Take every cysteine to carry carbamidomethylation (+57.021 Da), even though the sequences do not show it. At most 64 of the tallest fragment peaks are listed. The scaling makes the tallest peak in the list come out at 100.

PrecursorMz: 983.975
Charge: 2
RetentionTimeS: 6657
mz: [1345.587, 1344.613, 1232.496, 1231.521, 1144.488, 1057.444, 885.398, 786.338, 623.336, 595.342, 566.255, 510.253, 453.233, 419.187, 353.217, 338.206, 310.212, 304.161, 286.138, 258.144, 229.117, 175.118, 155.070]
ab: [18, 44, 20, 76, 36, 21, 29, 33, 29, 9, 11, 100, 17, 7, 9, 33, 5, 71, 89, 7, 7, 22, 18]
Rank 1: [Gln->pyro-Glu]-QIIDGLLSSGDVGYFDER - secure, 99%
Mods: cyclisation to pyroglutamate on the N-terminus
Formula: C87H131N21O31
Monoisotopic mass: 1965.9320 Da
Bond coverage: 13 of 17
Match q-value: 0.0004
Order not shown by the fragments: Q1-I3, G10-D11, G13-Y14
What each peak is: 175.118 (y1), 229.117 (int(ID)), 286.138 (int(IDG)), 304.161 (y2), 310.212 (a3), 338.206 (b3), 419.187 (y3), 453.233 (b4), 510.253 (b5), 566.255 (y4), 595.342 (a6), 623.336 (b6), 786.338 (y6), 885.398 (y7), 1057.444 (y9), 1144.488 (y10), 1231.521 (y11), 1344.613 (y12)

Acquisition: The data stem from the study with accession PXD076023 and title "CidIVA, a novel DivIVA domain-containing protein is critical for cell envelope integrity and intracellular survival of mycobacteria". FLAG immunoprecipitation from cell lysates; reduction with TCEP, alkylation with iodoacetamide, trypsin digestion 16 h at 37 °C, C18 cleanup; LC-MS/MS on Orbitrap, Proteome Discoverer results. Conditions of this sample: organism: Mycobacterium smegmatis; material: cell lysate immunoprecipitate; treatment: anti-FLAG pull-down; time: 12 h growth. The enzyme used for digestion was trypsin. Recorded with HCD fragmentation (instrument: orbitrap).